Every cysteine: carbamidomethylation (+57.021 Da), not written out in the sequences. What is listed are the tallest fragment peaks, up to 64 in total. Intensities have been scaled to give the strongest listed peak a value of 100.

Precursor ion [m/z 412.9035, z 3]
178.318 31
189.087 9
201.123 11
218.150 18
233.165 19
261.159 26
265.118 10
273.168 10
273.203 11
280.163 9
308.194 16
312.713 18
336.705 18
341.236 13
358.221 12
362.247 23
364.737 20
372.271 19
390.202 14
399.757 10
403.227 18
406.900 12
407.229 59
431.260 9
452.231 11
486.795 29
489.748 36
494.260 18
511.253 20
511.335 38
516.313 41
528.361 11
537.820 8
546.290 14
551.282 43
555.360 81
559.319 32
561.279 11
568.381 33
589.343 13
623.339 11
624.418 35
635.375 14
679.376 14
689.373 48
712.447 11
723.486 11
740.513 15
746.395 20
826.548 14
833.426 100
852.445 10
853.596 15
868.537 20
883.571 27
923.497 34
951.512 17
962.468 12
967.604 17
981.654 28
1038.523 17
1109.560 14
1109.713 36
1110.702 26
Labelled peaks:
- 486.795: y9^2
- 265.118: b2
- 623.339: c5
- 852.445: c8
- 951.512: c9
- 406.900: parent-H2O^3
- 407.229: parent-NH3^3
Candidate sequences:
* YTLIDTAGVRK (0.90)
PTMs: none
Elemental formula: C55H93N15O17
Monoisotopic mass: 1235.6874 Da
Neutral mass: 1235.689 Da
Apparently also in the isolation window: RVVGVLVIQQK [z=3] - y3 403.227, b5 511.335, y4 516.313, b6 624.418, b7 723.486

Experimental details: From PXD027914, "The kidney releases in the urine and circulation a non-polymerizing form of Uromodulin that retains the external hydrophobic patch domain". The sample: organism: Homo sapiens; method: Orbitrap Fusion Lumos, trypsin digest, EThcD. The digestion used trypsin. Fragmentation mode: EThcD.